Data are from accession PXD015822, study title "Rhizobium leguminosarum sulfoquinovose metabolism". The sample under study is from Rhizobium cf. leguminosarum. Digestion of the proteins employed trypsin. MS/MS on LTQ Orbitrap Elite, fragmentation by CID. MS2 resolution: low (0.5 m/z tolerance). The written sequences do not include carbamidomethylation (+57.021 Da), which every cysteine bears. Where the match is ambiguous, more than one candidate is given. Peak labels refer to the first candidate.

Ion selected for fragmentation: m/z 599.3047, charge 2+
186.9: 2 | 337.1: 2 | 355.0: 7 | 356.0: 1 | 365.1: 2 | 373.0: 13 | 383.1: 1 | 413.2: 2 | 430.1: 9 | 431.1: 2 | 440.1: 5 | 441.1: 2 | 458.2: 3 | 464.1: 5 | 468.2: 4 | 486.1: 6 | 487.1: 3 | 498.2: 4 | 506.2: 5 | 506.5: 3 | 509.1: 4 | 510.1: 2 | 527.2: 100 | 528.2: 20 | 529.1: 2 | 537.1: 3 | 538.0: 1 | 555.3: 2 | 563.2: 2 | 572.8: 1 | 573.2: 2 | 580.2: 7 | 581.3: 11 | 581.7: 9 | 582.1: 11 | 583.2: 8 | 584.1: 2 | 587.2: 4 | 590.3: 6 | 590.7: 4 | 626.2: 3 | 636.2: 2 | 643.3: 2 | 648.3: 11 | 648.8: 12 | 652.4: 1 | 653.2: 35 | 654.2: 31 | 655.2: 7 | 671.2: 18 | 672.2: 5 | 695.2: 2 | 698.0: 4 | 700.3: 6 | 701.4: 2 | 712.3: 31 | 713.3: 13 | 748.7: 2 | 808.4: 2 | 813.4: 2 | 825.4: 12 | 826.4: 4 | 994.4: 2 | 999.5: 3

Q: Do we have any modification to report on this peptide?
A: No, there is none to report.

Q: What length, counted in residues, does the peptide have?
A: 11 amino acid residues.

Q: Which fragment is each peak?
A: y4 at 430.1, y5 at 527.2, y7 at 712.3, y8 at 825.4, y9²⁺ at 506.2, b3 at 373.0, b4 at 486.1, b6 at 671.2, y6-H2O at 580.2, y6-NH3 at 581.3, y7-NH3 at 695.2, y8-NH3 at 808.4, b3-H2O at 355.0, b4-H2O at 468.2, b6-H2O at 653.2, a4 at 458.2, precursor-H2O²⁺ at 590.3, b3-H2O iso1 at 356.0, y4 iso1 at 431.1, y5 iso1 at 528.2, b6 iso1 at 672.2, y7 iso1 at 713.3, y8 iso1 at 826.4

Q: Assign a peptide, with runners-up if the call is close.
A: EGWLNAPPGTR
Match confidence: firm

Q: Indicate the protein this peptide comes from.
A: Sugar ABC transporter substrate-binding protein (ELH90_01580, A0A7M3DPD1, Rhizobium leguminosarum), residues 335 to 345; the same sequence is also encoded elsewhere (other genes: 13).

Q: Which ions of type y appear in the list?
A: y4, y5, y7, y8 and y9.

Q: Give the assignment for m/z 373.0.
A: Peak at m/z 373.0, assigned b3: the first 3 residues (EGW), charge 1+.

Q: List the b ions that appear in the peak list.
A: b3, b4 and b6.